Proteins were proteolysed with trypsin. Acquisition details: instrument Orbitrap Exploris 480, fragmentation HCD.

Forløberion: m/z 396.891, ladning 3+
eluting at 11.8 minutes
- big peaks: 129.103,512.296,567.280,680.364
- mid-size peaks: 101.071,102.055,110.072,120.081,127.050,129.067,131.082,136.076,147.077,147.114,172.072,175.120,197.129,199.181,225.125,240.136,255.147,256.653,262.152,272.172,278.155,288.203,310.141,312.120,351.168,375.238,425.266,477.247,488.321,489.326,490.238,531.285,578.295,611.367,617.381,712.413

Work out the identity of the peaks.
175.120: y1 +R, 288.203: y2 +L, 425.266: y3 +H, 512.296: y4 +S, 256.653: y4++, 611.367: y5 +V, 712.413: y6 +T, 477.247: b5, 578.295: b6 +T, 255.147: b3-H2O, 110.072: imm. H, 120.081: imm. F

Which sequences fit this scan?
KSGGFTVSHLR
Assignment confidence: 0.99
Close rivals: nothing close

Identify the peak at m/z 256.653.
The annotation at m/z 256.653 is y4++, which stands for the last 4 residues (SHLR), charge 2+.

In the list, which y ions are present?
y1, y2, y3, y4, y5 and y6.

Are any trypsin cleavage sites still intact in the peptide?
1, C-terminal to K1.